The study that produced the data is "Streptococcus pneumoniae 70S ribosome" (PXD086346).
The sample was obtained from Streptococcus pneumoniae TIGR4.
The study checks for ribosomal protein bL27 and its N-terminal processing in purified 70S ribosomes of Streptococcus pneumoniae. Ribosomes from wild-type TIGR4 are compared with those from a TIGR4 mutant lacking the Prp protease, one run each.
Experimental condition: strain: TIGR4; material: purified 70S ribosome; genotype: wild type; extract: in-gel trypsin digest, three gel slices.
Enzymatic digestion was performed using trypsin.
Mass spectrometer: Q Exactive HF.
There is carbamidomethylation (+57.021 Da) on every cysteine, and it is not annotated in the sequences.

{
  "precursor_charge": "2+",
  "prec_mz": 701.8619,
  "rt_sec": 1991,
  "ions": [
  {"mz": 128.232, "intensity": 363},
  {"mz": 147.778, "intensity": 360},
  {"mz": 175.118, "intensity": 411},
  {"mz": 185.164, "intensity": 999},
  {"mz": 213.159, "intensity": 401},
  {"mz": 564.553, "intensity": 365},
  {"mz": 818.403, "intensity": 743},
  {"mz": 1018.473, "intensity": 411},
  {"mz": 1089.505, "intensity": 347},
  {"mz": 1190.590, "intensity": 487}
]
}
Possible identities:
  IVTAAEAEAEKDR | highly likely
Modifications: none; Elemental formula: C58H99N17O23; Mass error: -0.5 ppm; Explained intensity: 68%; Bonds covered: 5 of 12; Source protein: SPFH domain/Band 7 family (SP_2156, A0A0H2US83); Position in protein: 177-189; Taxon: Streptococcus pneumoniae; Precursor neutral mass: 1401.709 Da
Annotated peaks:
ion	m/z
a2	185.164
y7	818.403
y1	175.118
y9	1018.473
b2	213.159
y10	1089.505